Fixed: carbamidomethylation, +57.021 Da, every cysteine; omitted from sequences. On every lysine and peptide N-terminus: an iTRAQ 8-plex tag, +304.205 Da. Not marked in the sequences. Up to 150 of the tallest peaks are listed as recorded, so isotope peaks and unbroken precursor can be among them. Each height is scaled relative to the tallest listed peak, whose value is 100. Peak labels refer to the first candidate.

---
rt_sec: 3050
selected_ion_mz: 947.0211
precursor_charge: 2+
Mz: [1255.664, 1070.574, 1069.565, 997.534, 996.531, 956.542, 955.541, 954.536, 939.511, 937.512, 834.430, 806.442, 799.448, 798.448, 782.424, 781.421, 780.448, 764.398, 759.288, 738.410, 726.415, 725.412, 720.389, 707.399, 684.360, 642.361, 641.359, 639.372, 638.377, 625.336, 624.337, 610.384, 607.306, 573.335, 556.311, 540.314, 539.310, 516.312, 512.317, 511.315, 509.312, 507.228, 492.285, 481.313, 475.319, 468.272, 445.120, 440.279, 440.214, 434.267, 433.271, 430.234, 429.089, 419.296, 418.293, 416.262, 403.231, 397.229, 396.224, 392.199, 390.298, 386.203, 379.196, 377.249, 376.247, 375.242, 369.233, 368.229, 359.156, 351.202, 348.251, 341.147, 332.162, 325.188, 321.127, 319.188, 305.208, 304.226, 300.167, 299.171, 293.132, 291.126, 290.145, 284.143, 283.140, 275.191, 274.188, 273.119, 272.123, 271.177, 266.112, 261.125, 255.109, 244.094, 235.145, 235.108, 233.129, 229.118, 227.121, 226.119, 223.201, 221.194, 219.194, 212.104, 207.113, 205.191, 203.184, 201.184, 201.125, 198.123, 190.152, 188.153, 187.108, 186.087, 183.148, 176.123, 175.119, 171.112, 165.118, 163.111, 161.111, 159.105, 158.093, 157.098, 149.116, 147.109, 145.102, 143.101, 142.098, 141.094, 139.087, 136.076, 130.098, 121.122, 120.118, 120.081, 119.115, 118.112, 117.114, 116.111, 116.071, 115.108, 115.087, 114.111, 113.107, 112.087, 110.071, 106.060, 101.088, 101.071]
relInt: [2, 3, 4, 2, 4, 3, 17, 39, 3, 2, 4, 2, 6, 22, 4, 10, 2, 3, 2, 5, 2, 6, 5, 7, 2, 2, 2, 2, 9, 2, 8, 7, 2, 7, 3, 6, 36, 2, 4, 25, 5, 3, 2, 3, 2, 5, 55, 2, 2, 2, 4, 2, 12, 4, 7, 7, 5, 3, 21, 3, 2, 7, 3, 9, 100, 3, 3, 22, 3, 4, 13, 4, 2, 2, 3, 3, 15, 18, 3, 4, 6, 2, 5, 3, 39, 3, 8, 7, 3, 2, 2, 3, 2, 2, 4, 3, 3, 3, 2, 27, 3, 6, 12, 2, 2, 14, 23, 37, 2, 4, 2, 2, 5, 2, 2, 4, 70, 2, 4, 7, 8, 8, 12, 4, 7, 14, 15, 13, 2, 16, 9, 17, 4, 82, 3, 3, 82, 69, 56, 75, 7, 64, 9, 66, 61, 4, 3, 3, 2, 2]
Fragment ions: imm(Q) (101.07), imm(R-NH3) (112.09), reporter (113.11), reporter (114.11), reporter (115.11), reporter (116.11), reporter (117.11), reporter (118.11), reporter (119.12), reporter (120.12), reporter (121.12), imm(Y) (136.08), internal-GV (157.10), y1-NH3 (158.09), internal-GI (171.11), y1 (175.12), y1 M+1 (176.12), internal-QG (186.09), internal-VS (187.11), internal-PQ-CO (198.12), internal-LD-CO (201.13), internal-PQ (226.12), internal-PQ M+1 (227.12), internal-LD (229.12), internal-VDG (272.12), y2-NH3 (273.12), internal-PQG (283.14), internal-PQG M+1 (284.14), y2 (290.15), internal-QGI (299.17), intact tag (305.21), internal-VPQ (325.19), a1 (348.25), internal-SVDG (359.16), b1 (376.25), b1 M+1 (377.25), y3-NH3 (386.20), internal-PQGI (396.22), internal-PQGI M+1 (397.23), y3 (403.23), internal-PQGIL (509.31), a2 (511.32), a2 M+1 (512.32), y4 (516.31), b2 (539.31), b2 M+1 (540.31), y5-NH3 (556.31), y5 (573.34), a3 (610.38), internal-PQGILD (624.34), internal-PQGILD M+1 (625.34), b3 (638.38), b3 M+1 (639.37), y6-NH3 (684.36), b4-H2O (707.40), b4 (725.41), b4 M+1 (726.42), y7-NH3 (781.42), y7-NH3 M+1 (782.42), y7 (798.45), y7 M+1 (799.45), y9-NH3 (937.51), b6 (939.51), y9 (954.54), y9 M+1 (955.54), y9 M+2 (956.54), b7 (996.53), b7 M+1 (997.53), y10 (1069.57), y10 M+1 (1070.57), y12 (1255.66)
Peptide: AYVSVDGVPQGILDR, probability 99%
Mods: only the fixed ones
Precursor mass error: -1.8 ppm
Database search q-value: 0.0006
From protein: Beta-galactosidase (Glb1, A6I3N5)
Location: 445-459
Observed mass: 1892.028 Da
Residues the ladder does not order: P9-Q10

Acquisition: In terms of species, the sample is from Rattus rattus. The enzyme used for digestion was trypsin. Measured on LTQ Orbitrap Velos (HCD).